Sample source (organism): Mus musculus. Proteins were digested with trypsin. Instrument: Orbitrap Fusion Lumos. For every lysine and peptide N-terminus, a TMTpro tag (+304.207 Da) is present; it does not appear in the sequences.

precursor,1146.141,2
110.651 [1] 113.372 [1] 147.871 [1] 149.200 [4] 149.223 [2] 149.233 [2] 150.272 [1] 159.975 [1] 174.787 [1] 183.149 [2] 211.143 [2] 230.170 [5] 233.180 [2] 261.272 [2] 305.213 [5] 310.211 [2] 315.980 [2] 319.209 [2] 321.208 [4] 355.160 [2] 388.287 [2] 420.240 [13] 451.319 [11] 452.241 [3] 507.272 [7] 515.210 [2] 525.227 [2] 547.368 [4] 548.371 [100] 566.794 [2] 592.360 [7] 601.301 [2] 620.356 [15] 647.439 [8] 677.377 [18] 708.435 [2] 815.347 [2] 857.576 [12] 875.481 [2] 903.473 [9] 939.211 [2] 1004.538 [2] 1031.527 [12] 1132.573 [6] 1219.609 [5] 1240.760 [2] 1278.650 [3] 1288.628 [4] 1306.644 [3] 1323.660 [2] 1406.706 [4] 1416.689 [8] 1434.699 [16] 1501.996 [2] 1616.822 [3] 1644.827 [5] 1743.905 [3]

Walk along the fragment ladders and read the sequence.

The precursor, m/z 1146.141 with charge state 2+, has neutral mass 2290.267 Da.

y ladder, starting at 19.018 for water plus a proton, read from the C-terminus:
y1 451.319: +432.301 = K(+304.21)
y2 548.371: +97.052 = P
y3 647.439: +99.068 = V
y5 857.576: +210.137 = maybe L/I + P; order not shown
Last y ion to MH+: 1433.70 = unidentified residues

For the b series, read from the N-terminus and start from a proton (1.007):
b1 420.240: +419.233 = D with the terminal +304.21
b2 507.272: +87.032 = S
b3 620.356: +113.084 = L/I
b4 677.377: +57.021 = G
b6 903.473: +226.096 = maybe E + P; order not shown
b7 1031.527: +128.054 = Q
b8 1132.573: +101.046 = T
b9 1219.609: +87.036 = S
b10 1306.644: +87.035 = S
b11 1434.699: +128.055 = Q
b13 1644.827: +210.128 = maybe L/I + P; order not shown
b14 1743.905: +99.078 = V
Remaining mass between the last b ion and MH+ - H2O: 529.36 = maybe K(+304.21) + P; order not shown

These steps get as far as DSLG(226.096 Da)QTSSQ(210.128 Da)VPK, leaving the gaps open. L is written for L/I.

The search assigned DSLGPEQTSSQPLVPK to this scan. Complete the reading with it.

- PE: calculated 226.095, observed 226.096
- PL: calculated 210.137, observed 210.128
Calculated mass 2290.267 Da; observed 2290.267 Da.

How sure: 99%
Explained peaks:
- internal PL-CO, 183.149
- internal PL, 211.143
- whole tag, 305.213
- internal PLV, 310.211
- internal PEQ, 355.160
- b1, 420.240
- y1, 451.319
- b2, 507.272
- y2, 548.371
- a3, 592.360
- b3, 620.356
- y3, 647.439
- b4, 677.377
- y5, 857.576
- a6, 875.481
- b6, 903.473
- b7, 1031.527
- b8, 1132.573
- b9, 1219.609
- a10, 1278.650
- b10-H2O, 1288.628
- b10, 1306.644
- a11, 1406.706
- b11-H2O, 1416.689
- b11, 1434.699
- b13, 1644.827
- b14, 1743.905